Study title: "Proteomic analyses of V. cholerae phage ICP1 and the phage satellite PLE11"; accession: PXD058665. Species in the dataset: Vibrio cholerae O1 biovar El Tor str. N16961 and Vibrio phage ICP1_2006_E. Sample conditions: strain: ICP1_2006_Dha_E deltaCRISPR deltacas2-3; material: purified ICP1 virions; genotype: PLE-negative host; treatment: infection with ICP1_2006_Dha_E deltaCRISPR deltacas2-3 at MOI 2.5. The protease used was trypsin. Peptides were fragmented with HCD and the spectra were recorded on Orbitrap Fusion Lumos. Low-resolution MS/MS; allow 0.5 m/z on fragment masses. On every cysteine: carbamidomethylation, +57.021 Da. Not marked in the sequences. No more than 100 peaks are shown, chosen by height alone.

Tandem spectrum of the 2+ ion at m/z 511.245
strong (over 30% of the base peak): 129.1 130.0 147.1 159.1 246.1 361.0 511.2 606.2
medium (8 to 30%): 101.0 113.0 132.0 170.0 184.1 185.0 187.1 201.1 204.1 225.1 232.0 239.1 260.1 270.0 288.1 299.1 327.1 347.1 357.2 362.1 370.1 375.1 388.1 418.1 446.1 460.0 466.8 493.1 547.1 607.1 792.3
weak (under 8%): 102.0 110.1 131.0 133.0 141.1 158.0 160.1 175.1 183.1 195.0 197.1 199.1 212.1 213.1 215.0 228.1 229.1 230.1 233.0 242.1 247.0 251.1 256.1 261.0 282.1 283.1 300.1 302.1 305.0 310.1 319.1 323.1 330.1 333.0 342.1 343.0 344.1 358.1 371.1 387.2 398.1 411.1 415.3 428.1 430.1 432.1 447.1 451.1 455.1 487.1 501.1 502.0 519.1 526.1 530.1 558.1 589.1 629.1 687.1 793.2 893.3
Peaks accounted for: 147.1 y(1); 246.1 y(2); 375.1 y(3); 446.1 y(4); 606.2 y(5); 792.3 y(6); 893.3 y(7); 230.1 b(3); 228.1 y(2)-H2O; 428.1 y(4)-H2O; 212.1 b(3)-H2O; 398.1 b(4)-H2O; 558.1 b(5)-H2O; 629.1 b(6)-H2O; 101.0 a(2); 129.1 b(2) or y(1)-H2O; 159.1 immonium W; 607.1 y(5) M+1; 793.2 y(6) M+1
Best match: AGTWCAEVK
ID confidence: 99%
Could also be: -
PTMs: only the fixed ones
Intensity explained: 34%
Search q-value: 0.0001
Observed mass: 1020.475 Da
Order taken from the database: A1-G2